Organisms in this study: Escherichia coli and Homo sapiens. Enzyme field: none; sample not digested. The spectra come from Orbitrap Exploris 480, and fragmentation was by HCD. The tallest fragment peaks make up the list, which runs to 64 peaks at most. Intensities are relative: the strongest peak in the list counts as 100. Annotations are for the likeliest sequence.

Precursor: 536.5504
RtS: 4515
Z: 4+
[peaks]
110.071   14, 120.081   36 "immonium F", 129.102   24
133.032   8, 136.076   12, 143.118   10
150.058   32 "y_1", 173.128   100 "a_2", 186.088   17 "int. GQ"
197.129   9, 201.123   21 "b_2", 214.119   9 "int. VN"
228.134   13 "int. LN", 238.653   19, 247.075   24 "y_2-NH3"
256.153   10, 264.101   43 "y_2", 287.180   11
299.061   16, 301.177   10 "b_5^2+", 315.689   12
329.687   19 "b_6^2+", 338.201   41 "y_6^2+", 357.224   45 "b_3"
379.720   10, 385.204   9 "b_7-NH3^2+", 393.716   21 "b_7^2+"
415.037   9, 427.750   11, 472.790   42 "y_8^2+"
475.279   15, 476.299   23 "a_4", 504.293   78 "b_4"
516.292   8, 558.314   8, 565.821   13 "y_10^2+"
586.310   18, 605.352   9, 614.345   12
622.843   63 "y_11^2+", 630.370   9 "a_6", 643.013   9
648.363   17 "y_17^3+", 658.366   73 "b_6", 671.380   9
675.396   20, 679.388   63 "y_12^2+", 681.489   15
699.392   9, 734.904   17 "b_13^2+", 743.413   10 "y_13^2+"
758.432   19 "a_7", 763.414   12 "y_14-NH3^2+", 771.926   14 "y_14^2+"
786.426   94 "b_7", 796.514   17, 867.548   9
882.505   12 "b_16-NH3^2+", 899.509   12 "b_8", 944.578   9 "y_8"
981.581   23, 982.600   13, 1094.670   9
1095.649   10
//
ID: SLRFPGQLNADLRKLAVNM
Match confidence: 0.99
Formula: C94H159N29O26S
Calculated monoisotopic mass: 2142.1732 Da
Error: -0.3 ppm
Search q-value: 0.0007
Observed mass: 2142.172 Da
Residues the ladder does not order: S1-L2, A10-D11, L12-R13, K14-V17